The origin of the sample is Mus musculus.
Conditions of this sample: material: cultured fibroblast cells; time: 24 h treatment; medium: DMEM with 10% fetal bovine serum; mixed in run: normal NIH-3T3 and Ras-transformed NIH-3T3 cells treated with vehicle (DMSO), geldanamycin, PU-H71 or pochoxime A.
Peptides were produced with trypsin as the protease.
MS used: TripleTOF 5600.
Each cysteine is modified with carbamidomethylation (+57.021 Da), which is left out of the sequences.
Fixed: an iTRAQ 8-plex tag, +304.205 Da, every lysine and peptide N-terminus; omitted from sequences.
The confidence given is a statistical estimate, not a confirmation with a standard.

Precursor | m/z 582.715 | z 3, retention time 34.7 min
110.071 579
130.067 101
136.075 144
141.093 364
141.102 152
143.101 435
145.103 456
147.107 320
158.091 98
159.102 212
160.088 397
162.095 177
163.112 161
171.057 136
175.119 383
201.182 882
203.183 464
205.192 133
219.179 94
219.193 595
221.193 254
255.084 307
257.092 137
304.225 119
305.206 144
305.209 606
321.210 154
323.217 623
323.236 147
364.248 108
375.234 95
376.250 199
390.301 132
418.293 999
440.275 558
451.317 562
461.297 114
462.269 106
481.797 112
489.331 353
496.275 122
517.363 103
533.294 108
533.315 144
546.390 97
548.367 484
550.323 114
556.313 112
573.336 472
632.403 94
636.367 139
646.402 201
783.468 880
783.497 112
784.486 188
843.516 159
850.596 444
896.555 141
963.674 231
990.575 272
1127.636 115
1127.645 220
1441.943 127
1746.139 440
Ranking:
1) IKIPIPTSLR (confidence 0.98)
Formula: C67[13C]14H144N20[15N]2O19
Calculated mass: 1745.1388 Da
Bonds covered: 6 of 9
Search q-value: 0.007
From protein: Large ribosomal subunit protein uL14m (Mrpl14, Q9D1I6)
Protein's organism: Mus musculus
Residues whose order the peaks leave open: P4-I5, P6-T7, S8-L9
Peak identities:
158.091,y1-NH3
175.119,y1
375.234,y3
390.301,a1
418.293,b1
496.275,internal PIPTS
556.313,y5-NH3
573.336,y5
783.468,y7
850.596,b2
896.555,y8
963.674,b3
1746.139,precursor